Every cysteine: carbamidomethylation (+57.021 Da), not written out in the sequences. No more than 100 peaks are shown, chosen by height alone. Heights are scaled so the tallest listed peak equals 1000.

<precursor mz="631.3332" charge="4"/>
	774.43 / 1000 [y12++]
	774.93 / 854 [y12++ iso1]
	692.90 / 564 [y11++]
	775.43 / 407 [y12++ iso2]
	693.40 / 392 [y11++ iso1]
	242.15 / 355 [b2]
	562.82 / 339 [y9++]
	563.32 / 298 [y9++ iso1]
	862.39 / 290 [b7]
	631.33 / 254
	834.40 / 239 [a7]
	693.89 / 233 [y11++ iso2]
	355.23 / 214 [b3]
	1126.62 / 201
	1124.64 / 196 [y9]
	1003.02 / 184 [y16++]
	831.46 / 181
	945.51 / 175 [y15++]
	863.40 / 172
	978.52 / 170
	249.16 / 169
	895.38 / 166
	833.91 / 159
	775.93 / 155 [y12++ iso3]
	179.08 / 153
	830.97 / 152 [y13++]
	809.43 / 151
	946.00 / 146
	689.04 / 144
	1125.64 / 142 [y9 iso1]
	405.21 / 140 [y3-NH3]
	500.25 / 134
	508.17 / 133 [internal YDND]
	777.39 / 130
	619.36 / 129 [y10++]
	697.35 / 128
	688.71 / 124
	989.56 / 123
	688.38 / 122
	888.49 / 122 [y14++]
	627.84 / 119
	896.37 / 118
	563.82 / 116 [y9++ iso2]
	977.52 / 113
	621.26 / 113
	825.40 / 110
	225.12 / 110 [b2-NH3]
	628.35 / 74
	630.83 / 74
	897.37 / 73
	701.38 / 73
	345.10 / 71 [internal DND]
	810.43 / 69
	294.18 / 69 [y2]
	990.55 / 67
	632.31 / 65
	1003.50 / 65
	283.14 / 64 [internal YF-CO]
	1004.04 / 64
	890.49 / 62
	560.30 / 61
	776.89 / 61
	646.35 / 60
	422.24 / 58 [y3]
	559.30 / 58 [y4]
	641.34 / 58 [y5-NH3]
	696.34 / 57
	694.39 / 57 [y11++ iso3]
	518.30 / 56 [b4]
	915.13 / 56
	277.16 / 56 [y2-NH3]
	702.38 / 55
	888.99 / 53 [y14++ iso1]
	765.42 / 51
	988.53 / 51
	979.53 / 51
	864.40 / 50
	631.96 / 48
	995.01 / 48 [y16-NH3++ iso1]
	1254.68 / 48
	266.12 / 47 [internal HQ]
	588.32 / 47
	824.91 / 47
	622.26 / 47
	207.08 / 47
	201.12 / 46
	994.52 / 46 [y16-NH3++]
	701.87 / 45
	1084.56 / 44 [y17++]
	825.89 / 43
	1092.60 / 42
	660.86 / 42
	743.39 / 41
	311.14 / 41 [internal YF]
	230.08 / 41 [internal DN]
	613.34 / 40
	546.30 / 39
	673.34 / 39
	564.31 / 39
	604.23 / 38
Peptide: IQLYDNDIYFIPRNVVHQFK
Est. probability: 99%
Chemical formula: C119H176N30O31
Monoisotopic mass: 2521.3118 Da
Mass error: -3.2 ppm
Explained intensity: 59%
Bond coverage: 13 of 19
Organism: Homo sapiens

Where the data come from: The sample originates from Homo sapiens. Sample conditions: strain: U2OS; treatment: untreated; time: 0 h; extract: His10-SUMO-2 conjugate purification (denaturing). The protein sample was treated with trypsin for digestion. Method used for fragmentation: HCD.